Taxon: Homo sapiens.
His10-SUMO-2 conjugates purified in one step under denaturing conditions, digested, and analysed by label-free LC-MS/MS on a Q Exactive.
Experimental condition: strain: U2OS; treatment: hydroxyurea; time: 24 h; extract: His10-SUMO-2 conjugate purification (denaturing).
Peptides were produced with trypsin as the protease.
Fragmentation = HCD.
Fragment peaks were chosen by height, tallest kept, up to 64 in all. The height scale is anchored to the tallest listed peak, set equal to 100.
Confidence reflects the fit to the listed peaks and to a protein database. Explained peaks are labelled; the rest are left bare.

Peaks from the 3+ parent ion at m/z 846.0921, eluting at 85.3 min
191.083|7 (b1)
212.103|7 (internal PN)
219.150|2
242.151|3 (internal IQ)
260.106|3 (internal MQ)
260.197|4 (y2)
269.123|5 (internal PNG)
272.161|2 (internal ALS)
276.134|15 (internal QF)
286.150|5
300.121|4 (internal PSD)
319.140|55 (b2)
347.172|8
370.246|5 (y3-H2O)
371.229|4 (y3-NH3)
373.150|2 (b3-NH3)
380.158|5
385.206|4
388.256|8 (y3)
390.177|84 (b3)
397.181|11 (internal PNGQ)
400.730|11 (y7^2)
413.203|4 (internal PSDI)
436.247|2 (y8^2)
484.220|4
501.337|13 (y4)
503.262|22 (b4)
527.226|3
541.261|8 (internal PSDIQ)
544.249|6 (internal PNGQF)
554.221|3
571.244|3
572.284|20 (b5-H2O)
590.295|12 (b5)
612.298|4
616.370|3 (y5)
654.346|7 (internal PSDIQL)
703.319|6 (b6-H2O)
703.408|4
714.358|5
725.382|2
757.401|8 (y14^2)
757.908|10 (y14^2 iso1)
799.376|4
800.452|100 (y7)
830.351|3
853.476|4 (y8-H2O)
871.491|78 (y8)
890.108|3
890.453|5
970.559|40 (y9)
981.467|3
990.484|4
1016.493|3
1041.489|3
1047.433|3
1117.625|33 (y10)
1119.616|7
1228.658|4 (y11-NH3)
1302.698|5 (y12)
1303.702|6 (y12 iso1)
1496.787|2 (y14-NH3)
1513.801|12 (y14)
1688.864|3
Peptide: [Carbamyl]-FQALSMQSSPNGQFVAPSDIQLK
How sure: confident
Calculated monoisotopic mass: 2535.2428 Da
Precursor error: +4.6 ppm
Matched intensity: 87%
Bond coverage: 15 of 22
Species: Homo sapiens
Observed mass: 2535.254 Da